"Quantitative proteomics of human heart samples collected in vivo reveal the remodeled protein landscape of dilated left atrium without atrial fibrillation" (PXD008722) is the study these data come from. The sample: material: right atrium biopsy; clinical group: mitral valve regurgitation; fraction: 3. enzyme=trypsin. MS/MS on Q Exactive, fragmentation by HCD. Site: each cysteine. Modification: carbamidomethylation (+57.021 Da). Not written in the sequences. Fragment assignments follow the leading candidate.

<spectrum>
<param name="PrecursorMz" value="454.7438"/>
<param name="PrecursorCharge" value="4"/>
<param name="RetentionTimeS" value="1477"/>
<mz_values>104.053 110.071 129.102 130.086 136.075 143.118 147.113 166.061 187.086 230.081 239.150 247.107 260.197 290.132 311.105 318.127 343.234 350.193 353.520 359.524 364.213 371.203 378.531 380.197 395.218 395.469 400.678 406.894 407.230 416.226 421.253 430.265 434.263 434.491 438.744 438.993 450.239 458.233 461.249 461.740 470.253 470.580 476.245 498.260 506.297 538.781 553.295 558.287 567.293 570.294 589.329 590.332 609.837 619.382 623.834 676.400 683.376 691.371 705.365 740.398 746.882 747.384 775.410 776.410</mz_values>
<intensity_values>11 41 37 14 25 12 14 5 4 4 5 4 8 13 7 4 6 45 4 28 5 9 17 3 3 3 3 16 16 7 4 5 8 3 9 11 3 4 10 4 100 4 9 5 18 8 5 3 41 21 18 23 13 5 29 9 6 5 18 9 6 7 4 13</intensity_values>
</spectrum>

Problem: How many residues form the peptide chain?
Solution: It contains 15 residues.

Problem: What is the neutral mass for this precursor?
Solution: In daltons, 1814.946, from (m/z − 1.00728) × 4.

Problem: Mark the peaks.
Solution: y1 +K (147.113) | y2 +I (260.197) | y3 +M[Oxidation] (407.230) | y4 +Y (570.294) | y5 +L (683.376) | y6 +G (740.398) | b3 +VRD (371.203) | b4 +S (458.233) | b6 2+ +LR (364.213) | b8 2+ +PD (470.253) | b9 2+ +H (538.781) | b9 3+ (359.524) | b10 2+ +G (567.293) | b10 3+ (378.531) | b11 2+ +L (623.834) | b11 3+ (416.226) | b12 2+ +Y (705.365) | b12 3+ (470.580) | y1-H2O (129.102) | y1-NH3 (130.086) | y3-CH4SO (343.234) | y4-CH4SO (506.297) | y5-CH4SO (619.382) | y6-CH4SO (676.400) | b2-NH3 (239.150) | b8-H2O 2+ (461.249) | b8-NH3 2+ (461.740) | b10-H2O 2+ (558.287) | precursor-CH4SO 4+ (438.744) | precursor-H2O 4+ (450.239) | int YM[Oxidation] (311.105) | immonium M (104.053) | immonium H (110.071) | immonium Y (136.075) | precursor-CH4SO 4+ iso1 (438.993)

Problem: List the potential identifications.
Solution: VRDSLRPDHGLYM[Oxidation]IK (prob. 0.99)

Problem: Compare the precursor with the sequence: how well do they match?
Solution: The theoretical m/z is 454.7438, which gives an error of 0.0 ppm.

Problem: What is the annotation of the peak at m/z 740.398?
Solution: The peak at m/z 740.398 comes from y6, that is, the last 6 residues (GLYMIK), charge 1+.

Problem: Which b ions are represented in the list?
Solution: b3, b4, b6, b8, b9, b10, b11 and b12.

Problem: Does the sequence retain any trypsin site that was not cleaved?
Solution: No cut occurred after R2, so the count is 1.